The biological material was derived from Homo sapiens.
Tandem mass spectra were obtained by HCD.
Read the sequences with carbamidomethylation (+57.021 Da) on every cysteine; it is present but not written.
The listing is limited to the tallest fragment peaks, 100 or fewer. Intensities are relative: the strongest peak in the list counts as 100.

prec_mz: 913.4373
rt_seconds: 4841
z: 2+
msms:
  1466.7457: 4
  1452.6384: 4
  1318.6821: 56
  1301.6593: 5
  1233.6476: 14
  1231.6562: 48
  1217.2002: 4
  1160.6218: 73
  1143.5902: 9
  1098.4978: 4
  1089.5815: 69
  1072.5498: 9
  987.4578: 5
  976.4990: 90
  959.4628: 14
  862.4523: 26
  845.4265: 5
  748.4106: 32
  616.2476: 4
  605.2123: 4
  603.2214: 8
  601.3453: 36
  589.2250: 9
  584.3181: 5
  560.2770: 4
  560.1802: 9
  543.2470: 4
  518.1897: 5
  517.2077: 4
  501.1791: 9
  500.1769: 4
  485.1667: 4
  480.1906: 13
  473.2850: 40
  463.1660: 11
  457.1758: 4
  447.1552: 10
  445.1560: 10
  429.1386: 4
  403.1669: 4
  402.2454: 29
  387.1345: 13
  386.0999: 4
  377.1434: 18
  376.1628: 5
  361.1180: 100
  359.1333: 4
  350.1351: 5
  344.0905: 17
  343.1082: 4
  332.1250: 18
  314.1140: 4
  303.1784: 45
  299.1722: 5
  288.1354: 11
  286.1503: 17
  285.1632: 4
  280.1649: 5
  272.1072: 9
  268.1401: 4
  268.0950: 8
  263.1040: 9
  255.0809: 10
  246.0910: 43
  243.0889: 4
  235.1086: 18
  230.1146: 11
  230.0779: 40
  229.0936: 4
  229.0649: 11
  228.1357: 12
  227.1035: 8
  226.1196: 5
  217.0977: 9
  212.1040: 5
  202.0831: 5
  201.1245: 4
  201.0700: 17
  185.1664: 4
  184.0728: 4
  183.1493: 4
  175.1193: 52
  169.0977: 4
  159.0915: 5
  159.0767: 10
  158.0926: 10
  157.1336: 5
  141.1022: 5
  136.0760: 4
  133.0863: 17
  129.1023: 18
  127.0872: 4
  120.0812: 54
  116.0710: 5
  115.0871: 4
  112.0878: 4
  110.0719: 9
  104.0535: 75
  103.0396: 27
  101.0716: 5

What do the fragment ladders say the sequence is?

Charge 2+ and m/z 913.4373 put the neutral mass of the precursor at 1824.860 Da.

The y ladder begins at 19.018 (water plus a proton) and is read from the C-terminus:
y1 175.1193: +156.1015 = R
y2 303.1784: +128.0591 = Q
y3 402.2454: +99.0670 = V
y4 473.2850: +71.0396 = A
y5 601.3453: +128.0603 = Q
y6 748.4106: +147.0653 = F
y7 862.4523: +114.0417 = N
y8 976.4990: +114.0467 = N
y9 1089.5815: +113.0825 = L/I
y10 1160.6218: +71.0403 = A
y11 1231.6562: +71.0344 = A
y12 1318.6821: +87.0259 = S
From the last y ion to the intact peptide (MH+): 507.19 = a stretch that the mass alone does not identify

b series | from N-terminus | start H+ (1.007):
b2 246.0910: +245.0837 = tentatively M + N, order unknown
b3 361.1180: +115.0270 = D

The complement of y 1318.6821 lies 147.07 from b 361.1180: F

That gives [gap 245.0837]DFSAALNNFQAVQR; these steps do not settle the rest. L = Leu or Ile.

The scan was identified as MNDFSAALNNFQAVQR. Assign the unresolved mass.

Gap 245.0837 -> MN (245.083)
Peptide mass: 1824.858 Da (calculated).

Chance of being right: 99%
Fragment annotation: immonium Q at 101.07, immonium M at 104.05, immonium R-NH3 at 112.09, immonium F at 120.08, y1-NH3 at 158.09, int. SA at 159.08, y1 at 175.12, int. ND-CO at 202.08, int. SAA-H2O at 212.10, int. FS-H2O at 217.10, int. LN at 228.14, b2-NH3 at 229.06, int. NN at 229.09, int. ND at 230.08, int. SAA at 230.11, int. FS at 235.11, b2 at 246.09, int. DF at 263.10, y2-NH3 at 286.15, int. ALN at 299.17, y2 at 303.18, int. DFS-H2O at 332.13, b3-H2O at 343.11, b3-NH3 at 344.09, int. DFS at 350.14, b3 at 361.12, int. NNF at 376.16, int. NDF at 377.14, y3 at 402.25, y4 at 473.29, y5-NH3 at 584.32, y5 at 601.35, y6 at 748.41, y7-NH3 at 845.43, y7 at 862.45, y8-NH3 at 959.46, y8 at 976.50, y9-NH3 at 1072.55, y9 at 1089.58, y10-NH3 at 1143.59, y10 at 1160.62, y11 at 1231.66, y12-NH3 at 1301.66, y12 at 1318.68